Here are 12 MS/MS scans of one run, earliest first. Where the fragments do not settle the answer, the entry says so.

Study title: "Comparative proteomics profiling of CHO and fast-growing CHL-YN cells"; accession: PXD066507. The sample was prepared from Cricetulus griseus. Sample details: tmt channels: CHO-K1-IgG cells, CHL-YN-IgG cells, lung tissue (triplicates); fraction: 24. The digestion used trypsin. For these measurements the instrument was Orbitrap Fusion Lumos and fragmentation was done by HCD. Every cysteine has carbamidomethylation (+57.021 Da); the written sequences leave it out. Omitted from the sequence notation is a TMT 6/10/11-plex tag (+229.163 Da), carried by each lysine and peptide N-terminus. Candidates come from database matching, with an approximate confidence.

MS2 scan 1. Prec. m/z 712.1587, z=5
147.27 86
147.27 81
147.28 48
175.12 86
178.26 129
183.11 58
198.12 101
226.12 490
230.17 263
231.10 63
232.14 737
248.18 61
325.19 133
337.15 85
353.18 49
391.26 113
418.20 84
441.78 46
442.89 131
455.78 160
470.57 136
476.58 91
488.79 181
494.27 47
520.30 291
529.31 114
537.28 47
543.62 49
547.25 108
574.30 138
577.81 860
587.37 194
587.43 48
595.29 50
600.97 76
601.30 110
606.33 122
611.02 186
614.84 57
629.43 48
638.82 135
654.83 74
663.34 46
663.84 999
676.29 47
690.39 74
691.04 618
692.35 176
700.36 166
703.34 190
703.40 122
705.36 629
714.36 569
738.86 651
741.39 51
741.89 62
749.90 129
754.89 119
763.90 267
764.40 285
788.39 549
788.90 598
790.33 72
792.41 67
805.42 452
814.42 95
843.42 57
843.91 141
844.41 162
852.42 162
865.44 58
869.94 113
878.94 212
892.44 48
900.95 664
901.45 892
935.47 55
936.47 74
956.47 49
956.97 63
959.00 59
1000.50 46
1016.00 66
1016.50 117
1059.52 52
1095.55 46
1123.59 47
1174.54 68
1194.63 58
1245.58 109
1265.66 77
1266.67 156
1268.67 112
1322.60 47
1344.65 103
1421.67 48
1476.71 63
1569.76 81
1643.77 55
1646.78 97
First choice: KGHEENGDTVTEPQVAEEKNEEAN(+0.98)GR with an M+1 precursor
Confidence in the match: outside chance
Fragment ions:
175.12,y1
232.14,y2
418.20,y4
547.25,y5
676.29,y6
790.33,y7
574.30,y8(2+)
638.82,y9(2+)
703.34,y10(2+)
1476.71,y11
738.86,y11(2+)
788.39,y12(2+)
852.42,y13(2+)
900.95,y14(2+)
600.97,y14(3+)
1016.00,y16(2+)
587.43,b1
391.26,b3(2+)
455.78,b4(2+)
520.30,b5(2+)
843.42,y13-H2O(2+)
843.91,y13-NH3(2+)
892.44,y14-NH3(2+)
956.47,y15-H2O(2+)
654.83,b8-NH3(2+)
705.36,b9-NH3(2+)
754.89,b10-NH3(2+)
805.42,b11-NH3(2+)
869.94,b12-NH3(2+)
325.19,internal PQV
230.17,cleaved tag
601.30,y14(3+) 13C
788.90,y12(2+) 13C
844.41,y13-NH3(2+) 13C
901.45,y14(2+) 13C
956.97,y15-H2O(2+) 13C
1016.50,y16(2+) 13C

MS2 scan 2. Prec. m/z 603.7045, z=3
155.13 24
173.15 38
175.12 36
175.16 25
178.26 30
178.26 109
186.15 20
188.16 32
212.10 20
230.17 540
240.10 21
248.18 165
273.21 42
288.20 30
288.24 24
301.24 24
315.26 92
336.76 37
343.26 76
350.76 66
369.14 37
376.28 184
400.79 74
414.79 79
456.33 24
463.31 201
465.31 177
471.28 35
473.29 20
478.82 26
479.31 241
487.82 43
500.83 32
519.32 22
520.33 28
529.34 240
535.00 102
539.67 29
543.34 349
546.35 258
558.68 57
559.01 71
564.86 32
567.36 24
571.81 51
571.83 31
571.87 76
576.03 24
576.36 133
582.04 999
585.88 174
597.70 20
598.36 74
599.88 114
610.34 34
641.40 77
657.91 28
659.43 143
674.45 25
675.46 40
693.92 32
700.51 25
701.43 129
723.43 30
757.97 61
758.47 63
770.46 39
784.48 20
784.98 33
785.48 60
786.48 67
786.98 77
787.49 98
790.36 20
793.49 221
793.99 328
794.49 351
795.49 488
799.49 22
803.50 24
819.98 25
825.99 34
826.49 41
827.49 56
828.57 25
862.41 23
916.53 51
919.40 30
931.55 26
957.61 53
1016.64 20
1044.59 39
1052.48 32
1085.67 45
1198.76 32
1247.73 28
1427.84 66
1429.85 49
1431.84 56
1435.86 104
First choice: IKQEQLM(+15.99)SK with an M+1 precursor
Confidence in the match: secure
Formula: C71[13C]12H145N16[15N]3O22S
Calculated mass: 1807.0846 Da
Share of listed intensity explained: 43%
Fragment ions:
376.28,y1
463.31,y2
610.34,y3
723.43,y4
343.26,b1
700.51,b2
350.76,b2(2+)
828.57,b3
414.79,b3(2+)
957.61,b4
479.31,b4(2+)
1085.67,b5
543.34,b5(2+)
1198.76,b6
599.88,b6(2+)
546.35,y3-CH4SO
659.43,y4-CH4SO
787.49,y5-CH4SO
916.53,y6-CH4SO
1044.59,y7-CH4SO
315.26,a1
582.04,prec-CH4SO(3+)
597.70,prec-NH3(3+)
230.17,cleaved tag

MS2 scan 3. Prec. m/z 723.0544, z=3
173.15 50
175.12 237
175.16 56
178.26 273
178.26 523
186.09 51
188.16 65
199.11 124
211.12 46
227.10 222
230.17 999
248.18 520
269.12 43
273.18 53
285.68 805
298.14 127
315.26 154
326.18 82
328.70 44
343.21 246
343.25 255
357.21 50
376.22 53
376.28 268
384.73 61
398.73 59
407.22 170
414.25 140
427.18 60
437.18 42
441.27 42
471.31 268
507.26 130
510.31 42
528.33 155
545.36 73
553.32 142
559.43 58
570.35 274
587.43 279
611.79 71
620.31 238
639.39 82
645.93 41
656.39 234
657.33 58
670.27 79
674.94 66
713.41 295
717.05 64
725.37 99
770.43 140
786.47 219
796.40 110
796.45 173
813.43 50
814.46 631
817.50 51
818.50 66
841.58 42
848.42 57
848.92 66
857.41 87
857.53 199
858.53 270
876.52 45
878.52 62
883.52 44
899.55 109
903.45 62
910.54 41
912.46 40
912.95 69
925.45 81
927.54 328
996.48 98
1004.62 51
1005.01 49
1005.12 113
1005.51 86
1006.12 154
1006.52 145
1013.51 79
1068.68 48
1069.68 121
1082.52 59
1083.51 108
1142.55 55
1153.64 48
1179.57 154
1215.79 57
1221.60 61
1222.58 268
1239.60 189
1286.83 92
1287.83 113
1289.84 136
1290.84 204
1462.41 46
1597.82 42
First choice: IQGQGTLPEAEAGDARPAR with an M+1 precursor
Confidence in the match: secure
Formula: C88[13C]4H153N28[15N]O31
Calculated mass: 2165.1392 Da
Share of listed intensity explained: 58%
Fragment ions:
175.12,y1
343.21,y3
570.35,y5
285.68,y5(2+)
813.43,y8
407.22,y8(2+)
1013.51,y10
507.26,y10(2+)
1142.55,y11
1239.60,y12
620.31,y12(2+)
848.42,y17(2+)
912.46,y18(2+)
343.25,b1
471.31,b2
528.33,b3
656.39,b4
713.41,b5
814.46,b6
927.54,b7
1153.64,b9
326.18,y3-NH3
553.32,y5-NH3
725.37,y7-NH3
796.40,y8-NH3
925.45,y9-NH3
996.48,y10-NH3
1221.60,y12-H2O
1222.58,y12-NH3
611.79,y12-NH3(2+)
903.45,y18-H2O(2+)
796.45,b6-H2O
315.26,a1
786.47,a6
899.55,a7
186.09,internal QG
199.11,internal PE-CO
227.10,internal PE
298.14,internal PEA
427.18,internal PEAE
230.17,cleaved tag
848.92,y17(2+) 13C
912.95,y18(2+) 13C

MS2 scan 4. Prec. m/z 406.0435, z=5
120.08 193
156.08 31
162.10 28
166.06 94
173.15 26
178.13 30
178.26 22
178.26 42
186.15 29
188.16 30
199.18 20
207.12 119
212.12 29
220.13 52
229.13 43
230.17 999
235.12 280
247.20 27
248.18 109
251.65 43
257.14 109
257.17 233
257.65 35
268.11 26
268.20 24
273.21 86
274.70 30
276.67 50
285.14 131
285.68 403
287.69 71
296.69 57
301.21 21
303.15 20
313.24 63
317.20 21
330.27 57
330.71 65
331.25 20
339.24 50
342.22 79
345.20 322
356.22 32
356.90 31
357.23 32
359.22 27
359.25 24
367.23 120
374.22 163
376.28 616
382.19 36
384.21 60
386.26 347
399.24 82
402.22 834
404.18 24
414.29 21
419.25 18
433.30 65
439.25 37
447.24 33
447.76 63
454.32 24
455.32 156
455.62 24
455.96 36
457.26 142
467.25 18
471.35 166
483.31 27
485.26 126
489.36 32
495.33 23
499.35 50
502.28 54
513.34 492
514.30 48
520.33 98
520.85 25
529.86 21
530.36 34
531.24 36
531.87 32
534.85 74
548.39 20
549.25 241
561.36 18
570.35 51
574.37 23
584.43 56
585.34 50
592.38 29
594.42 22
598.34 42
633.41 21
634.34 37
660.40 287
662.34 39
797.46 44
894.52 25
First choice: N(+0.98)GM(+15.99)ILKPHFHK
Confidence in the match: secure
Formula: C85[13C]12H155N20[15N]3O21S
Calculated mass: 2025.1802 Da
Precursor error: +0.4 ppm
Share of listed intensity explained: 65%
Fragment ions:
376.28,y1
513.34,y2
257.17,y2(2+)
660.40,y3
330.71,y3(2+)
797.46,y4
399.24,y4(2+)
894.52,y5
447.76,y5(2+)
455.62,y7(3+)
345.20,b1
402.22,b2
549.25,b3
662.34,b4
359.25,y1-NH3
495.33,y2-H2O
439.25,y5-NH3(2+)
384.21,b2-H2O
485.26,b3-CH4SO
531.24,b3-H2O
598.34,b4-CH4SO
317.20,a1
374.22,a2
634.34,a4
207.12,internal PH-CO
235.12,internal PH
257.14,internal HF-CO
285.14,internal HF
382.19,internal PHF
455.32,internal KP
471.35,internal LK
584.43,internal ILK
592.38,internal KPH
120.08,imm F
230.17,cleaved tag
455.96,y7(3+) 13C

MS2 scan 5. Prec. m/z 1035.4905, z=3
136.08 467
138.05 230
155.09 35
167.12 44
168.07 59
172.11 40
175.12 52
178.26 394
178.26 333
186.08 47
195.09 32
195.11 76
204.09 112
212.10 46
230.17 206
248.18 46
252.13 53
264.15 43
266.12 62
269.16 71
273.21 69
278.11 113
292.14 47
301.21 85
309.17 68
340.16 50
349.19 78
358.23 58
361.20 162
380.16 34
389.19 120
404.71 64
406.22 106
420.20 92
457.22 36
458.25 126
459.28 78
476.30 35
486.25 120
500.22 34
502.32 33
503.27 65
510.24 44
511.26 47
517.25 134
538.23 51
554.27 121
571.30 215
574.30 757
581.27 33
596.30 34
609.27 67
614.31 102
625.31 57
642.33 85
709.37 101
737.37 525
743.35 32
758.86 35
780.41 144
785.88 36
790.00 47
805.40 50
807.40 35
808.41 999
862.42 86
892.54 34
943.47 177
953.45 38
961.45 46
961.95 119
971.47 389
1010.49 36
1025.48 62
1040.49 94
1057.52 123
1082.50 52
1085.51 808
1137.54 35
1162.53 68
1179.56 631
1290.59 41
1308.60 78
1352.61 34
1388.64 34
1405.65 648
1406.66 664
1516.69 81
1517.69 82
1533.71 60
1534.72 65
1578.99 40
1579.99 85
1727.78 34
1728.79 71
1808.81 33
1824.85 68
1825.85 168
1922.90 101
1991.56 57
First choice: AGTDYAYNPPPGHQPEPGYGYAPNQGR with an M+1 precursor
Confidence in the match: secure
Formula: C136[13C]4H196N37[15N]O43
Calculated mass: 3102.4423 Da
Share of listed intensity explained: 77%
Fragment ions:
175.12,y1
571.30,y5
642.33,y6
805.40,y7
862.42,y8
1025.48,y9
1082.50,y10
1179.56,y11
1308.60,y12
1405.65,y13
1533.71,y14
1727.78,y16
1824.85,y17
961.45,y18(2+)
301.21,b1
358.23,b2
459.28,b3
574.30,b4
737.37,b5
808.41,b6
971.47,b7
1085.51,b8
785.88,b13(2+)
457.22,y4-NH3
554.27,y5-NH3
625.31,y6-NH3
1162.53,y11-NH3
1290.59,y12-H2O
1516.69,y14-NH3
953.45,b7-H2O
273.21,a1
709.37,a5
780.41,a6
943.47,a7
1057.52,a8
167.12,internal PP-CO
195.09,internal GH
195.11,internal PP
212.10,internal NP
252.13,internal PPG
266.12,internal HQ
278.11,internal YN
292.14,internal PGH
340.16,internal PNQ
349.19,internal PPPG
389.19,internal PPGH
420.20,internal PGHQ
486.25,internal PPPGH
517.25,internal PPGHQ
538.23,internal PGYGY
609.27,internal PGYGYA
614.31,internal PPPGHQ
136.08,imm Y
230.17,cleaved tag
961.95,y18(2+) 13C
1406.66,y13 13C
1517.69,y14-NH3 13C
1534.72,y14 13C
1728.79,y16 13C
1825.85,y17 13C

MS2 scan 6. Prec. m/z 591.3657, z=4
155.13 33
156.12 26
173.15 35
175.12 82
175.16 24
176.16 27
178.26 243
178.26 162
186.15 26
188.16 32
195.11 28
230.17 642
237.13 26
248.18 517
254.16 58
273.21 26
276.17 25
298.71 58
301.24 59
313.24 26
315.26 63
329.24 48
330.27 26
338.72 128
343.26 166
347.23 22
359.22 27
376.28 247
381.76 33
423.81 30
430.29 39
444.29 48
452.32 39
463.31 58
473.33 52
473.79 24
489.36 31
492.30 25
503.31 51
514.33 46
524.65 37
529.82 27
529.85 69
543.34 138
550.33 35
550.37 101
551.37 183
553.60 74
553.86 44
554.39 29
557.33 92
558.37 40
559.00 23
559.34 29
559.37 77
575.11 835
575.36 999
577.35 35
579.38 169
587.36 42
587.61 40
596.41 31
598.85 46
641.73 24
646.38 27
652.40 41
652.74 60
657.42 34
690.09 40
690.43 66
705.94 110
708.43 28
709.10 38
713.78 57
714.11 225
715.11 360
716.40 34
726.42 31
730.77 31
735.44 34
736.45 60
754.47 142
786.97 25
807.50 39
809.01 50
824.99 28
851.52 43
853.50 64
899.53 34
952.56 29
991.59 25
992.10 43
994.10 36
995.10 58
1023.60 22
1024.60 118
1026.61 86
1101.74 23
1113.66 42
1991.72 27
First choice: LPRPPPPEM(+15.99)PASLKK with an M+1 precursor
Confidence in the match: secure
Formula: C100[13C]12H188N23[15N]3O26S
Calculated mass: 2360.4222 Da
Share of listed intensity explained: 44%
Fragment ions:
376.28,y1
423.81,y3(2+)
1101.74,y6
551.37,y6(2+)
524.65,y10(3+)
343.26,b1
596.41,b3
298.71,b3(2+)
347.23,b4(2+)
444.29,b6(2+)
1113.66,b8
557.33,b8(2+)
952.56,y13-H2O(2+)
579.38,b3-NH3
338.72,b4-NH3(2+)
315.26,a1
575.11,prec-CH4SO(4+)
230.17,cleaved tag
575.36,prec-CH4SO(4+) 13C

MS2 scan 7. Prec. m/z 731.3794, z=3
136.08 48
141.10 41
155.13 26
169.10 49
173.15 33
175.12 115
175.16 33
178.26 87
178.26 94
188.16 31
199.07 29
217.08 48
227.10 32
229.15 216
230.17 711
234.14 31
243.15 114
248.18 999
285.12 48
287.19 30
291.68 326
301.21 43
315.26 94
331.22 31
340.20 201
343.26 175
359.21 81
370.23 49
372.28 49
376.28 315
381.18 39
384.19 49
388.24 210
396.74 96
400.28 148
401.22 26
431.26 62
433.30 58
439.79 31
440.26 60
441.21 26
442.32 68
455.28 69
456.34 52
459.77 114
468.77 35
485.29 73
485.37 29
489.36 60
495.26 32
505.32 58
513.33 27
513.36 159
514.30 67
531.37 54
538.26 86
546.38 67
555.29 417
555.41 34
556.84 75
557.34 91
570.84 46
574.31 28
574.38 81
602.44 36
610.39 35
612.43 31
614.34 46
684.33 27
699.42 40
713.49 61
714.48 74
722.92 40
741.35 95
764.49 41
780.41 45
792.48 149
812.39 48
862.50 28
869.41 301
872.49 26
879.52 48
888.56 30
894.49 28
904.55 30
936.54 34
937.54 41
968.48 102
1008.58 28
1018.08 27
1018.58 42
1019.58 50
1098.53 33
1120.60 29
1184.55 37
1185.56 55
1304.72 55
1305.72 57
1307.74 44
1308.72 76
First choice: ASPPPLSGASEVGAGEPGPER with an M+1 precursor
Confidence in the match: secure
Formula: C91[13C]4H152N25[15N]O33
Calculated mass: 2190.1120 Da
Share of listed intensity explained: 32%
Fragment ions:
175.12,y1
401.22,y3
555.29,y5
684.33,y6
741.35,y7
812.39,y8
869.41,y9
968.48,y10
1184.55,y12
301.21,b1
388.24,b2
485.29,b3
792.48,b6
879.52,b7
936.54,b8
384.19,y3-NH3
441.21,y4-NH3
538.26,y5-NH3
370.23,b2-H2O
764.49,a6
381.18,internal EPGP
230.17,cleaved tag
937.54,b8 13C
1185.56,y12 13C

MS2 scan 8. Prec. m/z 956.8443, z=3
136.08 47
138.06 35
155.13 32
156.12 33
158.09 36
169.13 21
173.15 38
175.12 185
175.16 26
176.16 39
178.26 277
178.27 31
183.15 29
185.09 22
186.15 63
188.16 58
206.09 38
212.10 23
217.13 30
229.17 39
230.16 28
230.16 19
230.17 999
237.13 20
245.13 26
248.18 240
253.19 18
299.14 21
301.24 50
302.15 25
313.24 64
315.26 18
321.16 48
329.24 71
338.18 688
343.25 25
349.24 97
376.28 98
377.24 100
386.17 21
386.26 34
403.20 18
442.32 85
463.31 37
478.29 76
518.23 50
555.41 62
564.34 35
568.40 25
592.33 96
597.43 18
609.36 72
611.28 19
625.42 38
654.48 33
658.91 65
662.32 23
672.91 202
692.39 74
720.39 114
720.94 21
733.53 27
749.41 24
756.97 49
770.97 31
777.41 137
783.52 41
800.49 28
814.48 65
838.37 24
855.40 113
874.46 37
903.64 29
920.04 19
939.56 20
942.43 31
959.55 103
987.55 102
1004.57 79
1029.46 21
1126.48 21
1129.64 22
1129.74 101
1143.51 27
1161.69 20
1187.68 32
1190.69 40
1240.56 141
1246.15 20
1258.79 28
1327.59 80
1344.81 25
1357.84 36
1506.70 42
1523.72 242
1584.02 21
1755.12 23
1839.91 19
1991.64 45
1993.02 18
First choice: FTNQGPIKPVSPNSSPFGTDYR with an M+1 precursor
Confidence in the match: secure
Formula: C124[13C]8H201N31[15N]2O38
Calculated mass: 2866.5019 Da
Share of listed intensity explained: 63%
Fragment ions:
175.12,y1
338.18,y2
611.28,y5
855.40,y7
942.43,y8
1029.46,y9
1143.51,y10
1240.56,y11
1327.59,y12
1523.72,y14
1246.15,y21(2+)
377.24,b1
478.29,b2
592.33,b3
720.39,b4
777.41,b5
874.46,b6
987.55,b7
1344.81,b8
672.91,b8(2+)
770.97,b10(2+)
814.48,b11(2+)
920.04,b13(2+)
158.09,y1-NH3
321.16,y2-NH3
838.37,y7-NH3
1126.48,y10-NH3
349.24,a1
564.34,a3
692.39,a4
749.41,a5
959.55,a7
185.09,internal SP
212.10,internal PN
217.13,internal PF-CO
245.13,internal PF
299.14,internal SPN
302.15,internal PFG
386.17,internal SPNS
403.20,internal PFGT
518.23,internal PFGTD
568.40,internal PIK
625.42,internal GPIK
136.08,imm Y
230.17,cleaved tag

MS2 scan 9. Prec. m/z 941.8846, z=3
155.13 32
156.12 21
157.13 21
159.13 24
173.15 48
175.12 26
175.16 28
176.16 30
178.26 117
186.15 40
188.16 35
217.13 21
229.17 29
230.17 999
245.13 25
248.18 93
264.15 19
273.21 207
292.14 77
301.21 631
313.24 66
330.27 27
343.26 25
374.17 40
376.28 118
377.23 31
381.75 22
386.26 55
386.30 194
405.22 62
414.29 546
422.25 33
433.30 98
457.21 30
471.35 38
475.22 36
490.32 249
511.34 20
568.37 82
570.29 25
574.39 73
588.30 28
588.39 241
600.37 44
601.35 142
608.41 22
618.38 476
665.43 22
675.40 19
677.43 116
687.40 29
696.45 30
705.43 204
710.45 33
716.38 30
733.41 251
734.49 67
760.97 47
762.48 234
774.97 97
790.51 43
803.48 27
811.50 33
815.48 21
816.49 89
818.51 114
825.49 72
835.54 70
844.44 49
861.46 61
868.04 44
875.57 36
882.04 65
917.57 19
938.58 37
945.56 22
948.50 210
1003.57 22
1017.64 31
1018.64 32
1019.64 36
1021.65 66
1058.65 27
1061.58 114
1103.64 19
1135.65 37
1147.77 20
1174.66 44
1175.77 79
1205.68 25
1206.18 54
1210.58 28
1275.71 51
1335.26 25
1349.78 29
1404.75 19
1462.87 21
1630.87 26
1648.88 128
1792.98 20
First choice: ALPGHLKPFETLLSQN(+0.98)QGGK
Confidence in the match: secure
Formula: C120[13C]12H214N29[15N]3O35
Calculated mass: 2822.6263 Da
Precursor error: +2.0 ppm
Share of listed intensity explained: 79%
Fragment ions:
376.28,y1
433.30,y2
490.32,y3
618.38,y4
733.41,y5
861.46,y6
948.50,y7
1061.58,y8
1174.66,y9
1275.71,y10
1404.75,y11
1648.88,y13
1003.57,y14(2+)
1205.68,y18(2+)
301.21,b1
414.29,b2
511.34,b3
568.37,b4
705.43,b5
818.51,b6
1175.77,b7
588.39,b7(2+)
710.45,b9(2+)
774.97,b10(2+)
825.49,b11(2+)
882.04,b12(2+)
938.58,b13(2+)
1103.64,b16(2+)
600.37,y4-H2O
601.35,y4-NH3
716.38,y5-NH3
844.44,y6-NH3
1630.87,y13-H2O
816.49,b11-H2O(2+)
273.21,a1
386.30,a2
677.43,a5
790.51,a6
1147.77,a7
217.13,internal PF-CO
245.13,internal PF
292.14,internal PGH
374.17,internal PFE
405.22,internal LPGH
471.35,internal LK
475.22,internal PFET
588.30,internal PFETL
608.41,internal HLK
665.43,internal GHLK
762.48,internal PGHLK
230.17,cleaved tag
1206.18,y18(2+) 13C

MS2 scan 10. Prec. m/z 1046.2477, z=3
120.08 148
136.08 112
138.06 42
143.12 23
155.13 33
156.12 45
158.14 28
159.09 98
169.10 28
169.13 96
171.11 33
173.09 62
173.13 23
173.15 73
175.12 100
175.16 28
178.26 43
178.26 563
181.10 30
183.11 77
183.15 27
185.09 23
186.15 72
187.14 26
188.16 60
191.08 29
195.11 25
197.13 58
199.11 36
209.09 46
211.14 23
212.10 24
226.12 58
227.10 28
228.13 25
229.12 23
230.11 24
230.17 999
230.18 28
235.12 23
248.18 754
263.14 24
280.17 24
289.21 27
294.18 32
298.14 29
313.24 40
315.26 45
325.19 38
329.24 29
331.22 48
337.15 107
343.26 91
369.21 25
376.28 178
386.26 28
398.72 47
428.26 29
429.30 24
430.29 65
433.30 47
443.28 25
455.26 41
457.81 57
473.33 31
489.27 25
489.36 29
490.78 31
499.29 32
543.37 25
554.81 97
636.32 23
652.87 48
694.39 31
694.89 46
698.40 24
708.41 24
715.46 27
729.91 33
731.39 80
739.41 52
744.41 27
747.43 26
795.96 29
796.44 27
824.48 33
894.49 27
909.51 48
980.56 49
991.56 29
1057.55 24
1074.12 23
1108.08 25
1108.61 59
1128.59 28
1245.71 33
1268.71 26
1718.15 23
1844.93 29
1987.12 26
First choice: MQLHGIAQPVTAVALAAASLQTEKDN with an M+1 precursor
Confidence in the match: uncertain
Fragment ions:
489.27,b2
739.41,b4
796.44,b5
398.72,b5(2+)
909.51,b6
455.26,b6(2+)
980.56,b7
490.78,b7(2+)
1108.61,b8
554.81,b8(2+)
652.87,b10(2+)
694.39,b11-H2O(2+)
694.89,b11-NH3(2+)
729.91,b12-H2O(2+)
230.17,cleaved tag

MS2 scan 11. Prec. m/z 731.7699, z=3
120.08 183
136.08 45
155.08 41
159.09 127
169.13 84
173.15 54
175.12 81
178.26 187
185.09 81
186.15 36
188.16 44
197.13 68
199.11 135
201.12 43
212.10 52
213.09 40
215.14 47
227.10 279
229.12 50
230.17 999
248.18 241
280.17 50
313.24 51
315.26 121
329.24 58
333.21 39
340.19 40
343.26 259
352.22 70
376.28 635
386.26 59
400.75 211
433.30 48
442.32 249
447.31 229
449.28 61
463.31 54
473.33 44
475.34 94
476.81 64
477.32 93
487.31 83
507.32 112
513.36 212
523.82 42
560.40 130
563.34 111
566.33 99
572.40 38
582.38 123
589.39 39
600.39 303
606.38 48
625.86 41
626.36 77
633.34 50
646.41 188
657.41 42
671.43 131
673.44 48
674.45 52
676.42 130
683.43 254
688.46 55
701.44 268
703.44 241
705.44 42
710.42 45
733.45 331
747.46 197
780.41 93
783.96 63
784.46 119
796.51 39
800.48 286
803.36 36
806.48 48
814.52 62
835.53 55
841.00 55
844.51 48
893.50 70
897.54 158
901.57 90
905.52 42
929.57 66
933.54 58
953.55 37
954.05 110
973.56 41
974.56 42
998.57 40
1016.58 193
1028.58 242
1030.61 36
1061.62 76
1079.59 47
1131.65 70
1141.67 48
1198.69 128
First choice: VSFLGPVTTPEFQLAK with an M+1 precursor
Confidence in the match: probable
Formula: C98[13C]8H168N20[15N]2O27
Calculated mass: 2191.2658 Da
Share of listed intensity explained: 29%
Fragment ions:
376.28,y1
447.31,y2
560.40,y3
688.46,y4
835.53,y5
1061.62,y7
329.24,b1
563.34,b3
676.42,b4
733.45,b5
929.57,b7
1030.61,b8
1131.65,b9
671.43,y4-NH3
120.08,imm F
230.17,cleaved tag

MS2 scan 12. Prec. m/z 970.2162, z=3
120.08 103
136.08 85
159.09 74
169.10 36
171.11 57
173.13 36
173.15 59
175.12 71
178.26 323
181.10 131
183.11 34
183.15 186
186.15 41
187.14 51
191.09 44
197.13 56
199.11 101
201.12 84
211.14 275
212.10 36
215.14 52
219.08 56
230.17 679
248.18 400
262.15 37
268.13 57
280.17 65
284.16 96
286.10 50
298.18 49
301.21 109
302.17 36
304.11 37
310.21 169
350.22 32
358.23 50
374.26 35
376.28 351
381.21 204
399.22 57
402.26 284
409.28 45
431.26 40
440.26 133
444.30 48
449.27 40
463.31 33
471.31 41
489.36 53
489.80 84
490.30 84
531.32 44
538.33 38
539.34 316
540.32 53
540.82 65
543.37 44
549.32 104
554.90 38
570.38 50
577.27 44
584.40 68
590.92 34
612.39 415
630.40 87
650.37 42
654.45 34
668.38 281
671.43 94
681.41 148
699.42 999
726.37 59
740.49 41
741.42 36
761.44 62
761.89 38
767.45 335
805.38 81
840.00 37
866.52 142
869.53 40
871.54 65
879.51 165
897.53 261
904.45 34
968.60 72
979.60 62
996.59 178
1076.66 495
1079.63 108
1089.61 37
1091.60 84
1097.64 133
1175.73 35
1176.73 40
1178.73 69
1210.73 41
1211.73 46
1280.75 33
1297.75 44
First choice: ATPLSPTVTLSMSTDVPLVVEYK with an M+2 precursor
Confidence in the match: secure
Formula: C126[13C]8H222N26[15N]2O40S
Calculated mass: 2905.6128 Da
Share of listed intensity explained: 71%
Fragment ions:
376.28,y1
539.34,y2
668.38,y3
767.45,y4
866.52,y5
979.60,y6
1076.66,y7
1175.73,y8
301.21,b1
402.26,b2
612.39,b4
699.42,b5
897.53,b7
996.59,b8
1097.64,b9
1210.73,b10
1297.75,b11
650.37,y3-H2O
681.41,b5-H2O
879.51,b7-H2O
1079.63,b9-H2O
374.26,a2
471.31,a3
584.40,a4
671.43,a5
869.53,a7
968.60,a8
171.11,internal TP-CO
173.13,internal LS-CO
181.10,internal TP-H2O
183.11,internal LS-H2O
183.15,internal PL-CO
187.14,internal TL-CO
191.09,internal SM-CO
197.13,internal VP
199.11,internal TP
201.12,internal LS
211.14,internal PL
215.14,internal TL
219.08,internal SM
280.17,internal PLS-H2O
284.16,internal TVT-H2O
286.10,internal STD-H2O
298.18,internal PLS
302.17,internal TVT
304.11,internal STD
310.21,internal VPL
399.22,internal TPLS
409.28,internal VPLV
538.33,internal PLVVE
136.08,imm Y
230.17,cleaved tag
1176.73,y8 13C
1211.73,b10 13C